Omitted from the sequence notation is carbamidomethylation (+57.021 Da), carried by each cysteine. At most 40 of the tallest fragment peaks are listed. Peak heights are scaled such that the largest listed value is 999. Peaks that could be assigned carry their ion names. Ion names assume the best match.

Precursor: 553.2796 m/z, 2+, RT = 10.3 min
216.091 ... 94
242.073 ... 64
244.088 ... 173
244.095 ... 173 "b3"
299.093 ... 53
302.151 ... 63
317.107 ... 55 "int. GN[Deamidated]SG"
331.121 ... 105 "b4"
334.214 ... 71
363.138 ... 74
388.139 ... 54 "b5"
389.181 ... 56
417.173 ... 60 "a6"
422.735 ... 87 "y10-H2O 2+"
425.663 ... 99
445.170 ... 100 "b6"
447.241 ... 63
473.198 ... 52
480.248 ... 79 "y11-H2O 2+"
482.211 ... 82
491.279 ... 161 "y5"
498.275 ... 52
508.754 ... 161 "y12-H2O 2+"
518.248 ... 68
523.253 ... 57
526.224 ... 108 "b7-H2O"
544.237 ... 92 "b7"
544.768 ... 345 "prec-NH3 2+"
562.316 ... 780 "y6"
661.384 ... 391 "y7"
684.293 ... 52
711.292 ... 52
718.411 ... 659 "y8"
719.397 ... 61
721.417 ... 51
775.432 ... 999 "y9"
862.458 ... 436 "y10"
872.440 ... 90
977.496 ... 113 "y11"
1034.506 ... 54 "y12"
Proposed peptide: AGN[Deamidated]SGGVATGVSK [very strong]
Modifications: deamidation on N3
Chemical formula: C44H76N14O19
Calculated monoisotopic mass: 1104.5411 Da
Precursor error: +3.2 ppm
Bonds covered: 8 of 12
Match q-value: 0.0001
Protein match: Susd and RagB outer membrane lipoprotein (SAMN05444388_10227, A0A1M5IBB6)
Residues: 494-506
Precursor neutral mass: 1104.545 Da
Order taken from the database: T9-K13

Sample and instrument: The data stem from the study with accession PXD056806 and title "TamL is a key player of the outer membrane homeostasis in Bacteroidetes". Sampled organism(s): Flavobacterium johnsoniae. The sample: medium: CYE medium. The digesting enzyme was trypsin. The instrument in this experiment was timsTOF Pro.